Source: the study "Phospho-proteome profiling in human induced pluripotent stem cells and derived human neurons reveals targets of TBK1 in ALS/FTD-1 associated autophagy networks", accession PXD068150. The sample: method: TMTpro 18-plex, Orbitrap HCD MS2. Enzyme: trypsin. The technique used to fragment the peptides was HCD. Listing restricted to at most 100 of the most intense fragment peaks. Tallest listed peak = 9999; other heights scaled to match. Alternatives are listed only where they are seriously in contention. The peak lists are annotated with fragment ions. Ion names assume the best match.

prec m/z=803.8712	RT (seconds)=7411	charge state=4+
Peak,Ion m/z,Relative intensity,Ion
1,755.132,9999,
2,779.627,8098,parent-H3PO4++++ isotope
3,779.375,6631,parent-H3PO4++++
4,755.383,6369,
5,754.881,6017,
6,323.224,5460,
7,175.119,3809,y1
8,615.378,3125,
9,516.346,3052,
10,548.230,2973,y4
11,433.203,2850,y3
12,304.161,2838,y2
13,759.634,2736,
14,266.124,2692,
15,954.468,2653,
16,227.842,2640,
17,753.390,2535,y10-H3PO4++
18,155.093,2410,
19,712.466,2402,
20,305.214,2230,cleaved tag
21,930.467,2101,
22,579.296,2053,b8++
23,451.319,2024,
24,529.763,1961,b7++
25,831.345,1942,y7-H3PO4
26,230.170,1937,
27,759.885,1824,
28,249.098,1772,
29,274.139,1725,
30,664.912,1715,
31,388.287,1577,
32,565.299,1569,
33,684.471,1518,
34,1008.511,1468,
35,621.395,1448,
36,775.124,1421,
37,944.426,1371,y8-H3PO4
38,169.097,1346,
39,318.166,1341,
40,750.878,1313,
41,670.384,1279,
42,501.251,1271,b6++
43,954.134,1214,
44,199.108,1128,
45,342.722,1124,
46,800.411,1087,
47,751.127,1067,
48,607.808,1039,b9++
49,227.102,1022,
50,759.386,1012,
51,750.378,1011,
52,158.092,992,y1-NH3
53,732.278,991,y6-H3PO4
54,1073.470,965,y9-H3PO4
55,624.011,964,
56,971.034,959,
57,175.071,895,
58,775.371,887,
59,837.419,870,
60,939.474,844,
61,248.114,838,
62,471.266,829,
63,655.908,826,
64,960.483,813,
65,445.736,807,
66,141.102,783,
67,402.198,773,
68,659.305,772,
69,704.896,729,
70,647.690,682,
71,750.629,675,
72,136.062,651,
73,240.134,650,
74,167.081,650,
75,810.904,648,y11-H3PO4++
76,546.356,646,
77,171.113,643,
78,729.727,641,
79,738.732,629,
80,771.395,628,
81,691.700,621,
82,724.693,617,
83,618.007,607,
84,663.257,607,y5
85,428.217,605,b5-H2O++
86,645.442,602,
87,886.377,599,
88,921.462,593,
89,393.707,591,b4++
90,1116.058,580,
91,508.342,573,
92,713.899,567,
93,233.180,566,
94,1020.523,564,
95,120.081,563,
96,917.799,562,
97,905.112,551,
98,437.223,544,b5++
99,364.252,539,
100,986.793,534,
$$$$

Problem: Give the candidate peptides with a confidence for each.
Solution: (tmtpro)-HQSESQGVGLS(ph)DK(tmtpro)ELVS(ph)DDEER
Estimated probability: 99%

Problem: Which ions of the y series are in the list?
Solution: y1, y2, y3, y4 and y5.

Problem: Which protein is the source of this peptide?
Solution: Breast cancer type 1 susceptibility protein (BRCA1, P38398), residues 1326 to 1347.

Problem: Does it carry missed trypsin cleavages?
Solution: 1 missed: after K13.

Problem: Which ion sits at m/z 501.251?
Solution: m/z 501.251, ion b6++, the first 6 residues (HQSESQ), charge 2+.